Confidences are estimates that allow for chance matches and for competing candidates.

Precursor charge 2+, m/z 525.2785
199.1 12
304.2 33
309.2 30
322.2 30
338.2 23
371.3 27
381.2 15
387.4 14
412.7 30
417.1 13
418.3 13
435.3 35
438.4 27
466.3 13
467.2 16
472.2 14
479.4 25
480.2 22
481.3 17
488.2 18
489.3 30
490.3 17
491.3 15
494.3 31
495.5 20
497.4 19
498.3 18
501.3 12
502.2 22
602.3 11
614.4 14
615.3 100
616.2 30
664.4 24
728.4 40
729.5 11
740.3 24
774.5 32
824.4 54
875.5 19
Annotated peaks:
m/z 304.2: b3-H2O
m/z 322.2: b3
m/z 371.3: y2
m/z 417.1: b4-H2O
m/z 435.3: b4
m/z 438.4: y6^2+
m/z 502.2: y3
m/z 615.3: y4
m/z 616.2: y4 13C
m/z 728.4: y5
m/z 729.5: y5 13C
m/z 875.5: y6
First choice: SSFLIMWR[Label:13C(6)15N(4)]
Match confidence: high
Modified residues: a heavy SILAC label on R8 | Formula: C43[13C]6H74N8[15N]4O11S | Precursor error: +2.0 ppm | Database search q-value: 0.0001 | Organism: Homo sapiens | Neutral mass: 1048.542 Da

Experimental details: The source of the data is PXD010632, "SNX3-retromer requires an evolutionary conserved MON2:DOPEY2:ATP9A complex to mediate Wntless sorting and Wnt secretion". Sample: Homo sapiens. The sample: strain: RPE-1; material: cell lysate; extract: GFP nanotrap immunoprecipitation; silac channels: GFP (light), GFP-SNX3 (medium), GFP-SNX12 (heavy). Proteins were digested with trypsin. MS instrument: LTQ Orbitrap Velos | fragmentation: CID. Expect fragment mass errors of up to 0.5 m/z.